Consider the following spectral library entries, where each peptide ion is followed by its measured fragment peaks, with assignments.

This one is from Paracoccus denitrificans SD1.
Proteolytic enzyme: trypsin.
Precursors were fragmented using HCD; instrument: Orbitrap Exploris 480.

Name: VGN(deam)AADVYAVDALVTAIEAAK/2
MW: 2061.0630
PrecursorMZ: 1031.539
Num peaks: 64
159.077 197 int N(deam)A-CO
159.423 37
187.071 67 int N(deam)A
218.150 40 y2
244.093 97 int GN(deam)A
258.108 39 int N(deam)AA
269.124 38
272.124 35 b3
286.139 98 int ADV
287.136 38
289.187 110 y3
297.118 64
315.130 91 int GN(deam)AA
315.167 136 a4
343.161 191 b4
355.124 60
357.177 65 int AADV
369.177 39
373.135 152 int N(deam)AAD
386.205 113 a5
412.145 136
414.198 105 b5
418.229 207 y4
430.156 189
449.202 111 int ADVY
468.243 69
472.204 71
483.221 101
484.204 61
493.204 37
501.229 99 a6
511.212 248 b6-H2O
520.240 62
529.225 395 b6
531.316 128 y5
582.284 38
583.277 114
600.291 142
602.352 147 y6
610.283 109 b7-H2O
628.295 156 b7
692.287 71
703.396 348 y7
732.389 36
746.331 38
763.338 92
791.356 80 b8
802.465 180 y8
803.459 71
805.375 37
844.381 35 b9-H2O
862.393 125 b9
915.553 156 y9
961.462 65 b10
986.592 233 y10
1101.612 600 y11
1200.688 504 y12
1271.721 782 y13
1273.711 76
1434.785 999 y14
1533.837 213 y15
1648.876 213 y16
1649.901 169
1719.920 116 y17
Confidence: 95%

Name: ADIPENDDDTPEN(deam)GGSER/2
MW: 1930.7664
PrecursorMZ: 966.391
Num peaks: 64
175.118 76 y1
187.071 21 b2
199.108 78 int TP
227.103 151 int PE
300.155 46 b3
341.146 87 int PEN
354.165 13
360.197 76
397.208 16 b4
456.174 111 int PEND
505.167 14
505.237 233 y5
571.200 90 int PENDD
620.263 121 y6
621.274 12
669.205 13
686.227 109 int PENDDD
749.309 13 y7
752.254 13
759.279 12 y14-H2O²⁺
769.260 45
770.250 35
787.271 71
795.301 12
798.807 14
799.312 18
805.670 13
807.808 148 y15-H2O²⁺
808.312 160 y15-NH3²⁺
809.287 13
816.816 823 y15²⁺
825.271 19
846.195 14
846.359 559 y8
873.359 111 y16²⁺
885.300 18
901.839 15
917.321 14
922.405 13
932.335 14
933.311 18
939.435 999
940.287 12
947.403 186 y9
949.377 14
958.369 14
961.421 22
963.402 75
977.378 53
992.346 276
993.346 283
999.365 23
1062.423 102 y10
1128.390 21
1177.458 133 y11
1292.495 87 y12
1293.483 62
1406.519 166 y13
1517.572 12 y14-H2O
1535.568 54 y14
1536.574 70 y14 iso1
1547.559 15
1632.624 209 y15
1661.685 13
Confidence: 99%

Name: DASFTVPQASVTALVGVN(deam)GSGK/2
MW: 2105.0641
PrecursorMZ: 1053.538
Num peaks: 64
165.076 20
165.091 51
165.203 38
185.164 29
187.071 31 b2
226.119 69 int PQ
231.113 35
256.093 68 b3-H2O
274.103 86 b3
286.139 28
297.155 67 int PQA
318.144 105 int SFT-H2O
336.156 32 int SFT
339.130 34
348.187 75 y4
369.176 32
384.188 42 int PQAS
389.180 42
399.202 18
403.160 80 b4-H2O
421.171 45 b4
438.198 74
456.210 49
463.215 175 y5
465.245 30
476.212 33
486.197 125
497.203 28
504.208 311 b5-H2O
514.234 24
522.218 101 b5
558.258 45
575.285 53
584.302 33 int PQASVT
585.267 142
603.277 171 b6-H2O
619.304 220 y7
621.289 47 b6
637.331 29
655.340 35
718.373 101 y8
743.397 116 y16²⁺
750.416 30
768.422 68
831.452 90 y9
849.481 36
867.492 90
902.495 58 y10
924.508 44
1003.542 128 y11
1005.568 32
1023.589 74
1024.578 43
1102.611 36 y12
1138.618 82
1189.643 81 y13
1260.690 78 y14
1261.665 54
1388.708 32 b14
1467.776 76 y16-H2O
1485.791 999 y16
1584.856 45 y17
1585.879 31
1685.919 25 y18
Confidence: 99%

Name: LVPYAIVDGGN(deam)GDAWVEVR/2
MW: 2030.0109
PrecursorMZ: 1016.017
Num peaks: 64
141.731 45
152.739 39
152.850 25
157.134 31 int AI-CO
175.119 137 y1
185.129 38 int AI
185.164 176 a2
213.160 94 b2
215.139 55
227.103 33
233.128 340 int PY-CO
235.108 27 int YA
261.123 383 int PY
274.187 169 y2
277.154 26
278.151 33
310.213 37 b3
318.130 47
330.165 32
332.160 999 int PYA
338.182 162
348.192 27 int YAI
403.230 156 y3
413.203 25
417.249 332
431.218 143
445.244 647 int PYAI
502.297 105 y4
516.315 150 a5
526.288 28
544.312 399 b5
550.262 57
558.329 94
594.281 41
629.403 29 a6
651.306 26
657.397 144 b6
659.338 167 int PYAIVD
662.799 25
688.376 69 y5
689.368 37
759.414 230 y6
795.906 201
874.441 36 y7
888.409 27
894.418 69
900.924 40 y17-H2O²⁺
909.936 398 y17²⁺
931.463 346 y8
1041.484 65
1046.489 149 y9
1103.511 139 y10
1160.532 572 y11
1257.553 26 y12-H2O
1258.546 32 y12-H2O iso1
1275.561 851 y12
1324.596 417
1356.624 32 y13-H2O
1374.629 766 y13
1487.699 405 y14
1558.751 191 y15
1590.810 43
1721.799 53 y16
1818.856 105 y17
Confidence: 99%